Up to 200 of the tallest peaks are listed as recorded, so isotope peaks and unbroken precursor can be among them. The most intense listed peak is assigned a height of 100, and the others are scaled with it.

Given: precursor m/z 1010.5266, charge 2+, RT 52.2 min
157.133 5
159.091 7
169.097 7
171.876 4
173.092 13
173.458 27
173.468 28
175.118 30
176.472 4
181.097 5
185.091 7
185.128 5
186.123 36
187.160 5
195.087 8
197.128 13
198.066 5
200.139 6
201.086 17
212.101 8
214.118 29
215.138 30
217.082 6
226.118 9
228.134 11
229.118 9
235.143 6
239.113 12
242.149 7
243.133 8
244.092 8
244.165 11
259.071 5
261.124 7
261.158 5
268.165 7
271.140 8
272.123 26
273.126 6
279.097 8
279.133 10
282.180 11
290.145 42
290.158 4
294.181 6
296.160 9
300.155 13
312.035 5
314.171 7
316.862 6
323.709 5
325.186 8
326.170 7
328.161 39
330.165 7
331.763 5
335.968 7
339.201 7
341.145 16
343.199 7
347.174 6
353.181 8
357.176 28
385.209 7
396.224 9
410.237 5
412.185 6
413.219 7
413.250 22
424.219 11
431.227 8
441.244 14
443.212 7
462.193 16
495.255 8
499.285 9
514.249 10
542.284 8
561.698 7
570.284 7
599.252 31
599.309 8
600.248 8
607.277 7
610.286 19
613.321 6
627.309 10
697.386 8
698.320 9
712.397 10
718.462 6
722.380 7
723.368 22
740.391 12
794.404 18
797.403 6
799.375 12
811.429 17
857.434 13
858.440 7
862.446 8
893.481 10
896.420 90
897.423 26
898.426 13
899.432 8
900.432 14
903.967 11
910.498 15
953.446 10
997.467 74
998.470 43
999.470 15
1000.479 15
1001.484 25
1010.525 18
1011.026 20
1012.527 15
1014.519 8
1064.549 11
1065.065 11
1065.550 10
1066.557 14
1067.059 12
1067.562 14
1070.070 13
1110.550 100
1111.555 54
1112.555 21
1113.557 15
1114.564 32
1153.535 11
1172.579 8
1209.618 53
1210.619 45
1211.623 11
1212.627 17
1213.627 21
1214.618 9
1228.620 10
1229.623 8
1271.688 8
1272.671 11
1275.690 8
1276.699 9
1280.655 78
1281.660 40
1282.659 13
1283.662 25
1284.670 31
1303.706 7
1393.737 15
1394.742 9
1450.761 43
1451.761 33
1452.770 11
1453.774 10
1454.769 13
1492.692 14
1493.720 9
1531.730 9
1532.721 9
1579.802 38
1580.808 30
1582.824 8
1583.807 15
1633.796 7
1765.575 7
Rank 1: NVGGIEGLAVITPTVHGDDR [0.99]
Mods: none
Precursor mass error: +0.1 ppm
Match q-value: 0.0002
Neutral mass: 2019.039 Da
Order not fixed by the main ion series: N1-V2, G17-D18
Peaks accounted for:
- y1, 175.118
- y2, 290.145
- y4, 462.193
- y5, 599.252
- y6, 698.320
- y7, 799.375
- y8, 896.420
- y9, 997.467
- y10, 1110.550
- y11, 1209.618
- y12, 1280.655
- y13, 1393.737
- y14, 1450.761
- y15, 1579.802
- y18 2+, 903.967
- b2, 214.118
- b3, 271.140
- b4, 328.161
- b5, 441.244
- b6, 570.284
- b7, 627.309
- b8, 740.391
- b9, 811.429
- b10, 910.498
- b5-NH3, 424.219
- b7-NH3, 610.286
- b8-H2O, 722.380
- b8-NH3, 723.368
- b9-NH3, 794.404
- b18-NH3 2+, 857.434
- a2, 186.123
- a5, 413.250
- a7, 599.309
- a8, 712.397
- precursor 2+, 1010.525
- internal LA-CO, 157.133
- internal LA, 185.128
- internal HG, 195.087
- internal IT-H2O, 197.128
- internal IT, 215.138
- internal GGI, 228.134
- internal GLA, 242.149
- internal IE, 243.133
- internal GIE, 300.155
- internal GGIE, 357.176
- y8 isotope, 897.423
- y8 2nd isotope, 898.426
- y8 3rd isotope, 899.432
- y9 isotope, 998.470
- y9 2nd isotope, 999.470
- y9 3rd isotope, 1000.479
- precursor 2+ isotope, 1011.026
- y10 isotope, 1111.555
- y10 2nd isotope, 1112.555
- y10 3rd isotope, 1113.557
- y11 isotope, 1210.619
- y11 2nd isotope, 1211.623
- y12 isotope, 1281.660
- y12 2nd isotope, 1282.659
- y13 isotope, 1394.742
- y14 isotope, 1451.761
- y14 2nd isotope, 1452.770
- y14 3rd isotope, 1453.774
- y15 isotope, 1580.808

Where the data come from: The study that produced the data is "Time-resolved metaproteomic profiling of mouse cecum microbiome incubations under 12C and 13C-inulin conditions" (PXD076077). Digestion of the proteins employed trypsin. Measured on Orbitrap Fusion (HCD).